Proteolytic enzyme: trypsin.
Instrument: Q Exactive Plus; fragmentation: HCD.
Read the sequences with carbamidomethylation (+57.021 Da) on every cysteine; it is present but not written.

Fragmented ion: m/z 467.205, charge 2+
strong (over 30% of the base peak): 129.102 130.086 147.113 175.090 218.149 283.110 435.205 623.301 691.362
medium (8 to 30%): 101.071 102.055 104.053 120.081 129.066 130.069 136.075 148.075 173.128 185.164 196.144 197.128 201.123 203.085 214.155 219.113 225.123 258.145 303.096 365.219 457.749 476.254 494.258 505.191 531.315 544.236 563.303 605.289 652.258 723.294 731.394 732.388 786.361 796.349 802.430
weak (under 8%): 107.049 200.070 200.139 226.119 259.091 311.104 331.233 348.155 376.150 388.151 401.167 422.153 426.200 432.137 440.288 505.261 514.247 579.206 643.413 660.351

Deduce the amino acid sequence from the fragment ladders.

The neutral mass of the precursor (m/z 467.205, 2+) is 932.395 Da.

Beginning at water plus a proton (19.018), read the y ions from the C-terminus:
y1 147.113: +128.095 = K
y2 218.149: +71.036 = A
y3 365.219: +147.070 = F
y4 494.258: +129.039 = E
y5 623.301: +129.043 = E
y6 786.361: +163.060 = Y
From the end of the y ladder to the whole peptide (MH+): 147.04 = M(+15.99)

The sequence assigned to this spectrum is M[Oxidation]YEEFAK, and its computed mass is 932.395 Da.

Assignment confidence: 0.99
Fragment ions:
immonium E 102.06
immonium M 104.05
immonium F 120.08
y1-H2O 129.10
y1-NH3 130.09
immonium Y 136.08
y1 147.11
y2-H2O 200.14
y2-NH3 201.12
y2 218.15
a2 283.11
b2 311.10
int EFA 348.16
y3 365.22
b3-CH4SO 376.15
int YEE 422.15
prec-CH4SO(2+) 435.21
y4-H2O 476.25
y4 494.26
b4-CH4SO 505.19
y5-H2O 605.29
y5 623.30
b5-CH4SO 652.26
b6-CH4SO 723.29
y6 786.36